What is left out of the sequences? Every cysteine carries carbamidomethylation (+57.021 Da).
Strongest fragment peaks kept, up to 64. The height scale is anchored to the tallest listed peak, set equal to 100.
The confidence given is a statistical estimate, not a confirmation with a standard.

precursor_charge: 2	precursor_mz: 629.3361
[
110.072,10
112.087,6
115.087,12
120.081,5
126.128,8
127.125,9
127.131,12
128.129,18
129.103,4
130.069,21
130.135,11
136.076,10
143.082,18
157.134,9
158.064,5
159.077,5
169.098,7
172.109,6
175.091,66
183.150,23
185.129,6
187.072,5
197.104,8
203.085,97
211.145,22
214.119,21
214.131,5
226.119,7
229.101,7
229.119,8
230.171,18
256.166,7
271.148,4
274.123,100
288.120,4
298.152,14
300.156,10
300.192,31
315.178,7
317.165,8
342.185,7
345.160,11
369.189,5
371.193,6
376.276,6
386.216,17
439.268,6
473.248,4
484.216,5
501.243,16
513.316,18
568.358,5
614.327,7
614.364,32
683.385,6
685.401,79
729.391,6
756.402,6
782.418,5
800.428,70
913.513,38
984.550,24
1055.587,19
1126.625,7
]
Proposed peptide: MAAAIQ[+0.9840]HLFVR
Assignment confidence: 90%
Close rivals: -
Formula: C57H92N16O14S | Precursor error: -9.8 ppm | Explained intensity: 50% | Backbone bonds with an ion: 5 of 10
Assignments: y6 (800.43), y7 (913.51), y8 (984.55), y9 (1055.59), y10 (1126.63), b2 (203.09), b3 (274.12), b4 (345.16), a2 (175.09), a4 (317.17), int. AA-28 (115.09), int. AA (143.08), int. AI-28 (157.13), int. AI (185.13), int. AAA (214.12), int. AAI (256.17), immonium H (110.07), immonium R-17 (112.09), immonium F (120.08)

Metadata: The sample was obtained from Mus musculus. Sample conditions: strain: C57BL/6J; material: pancreatic islets.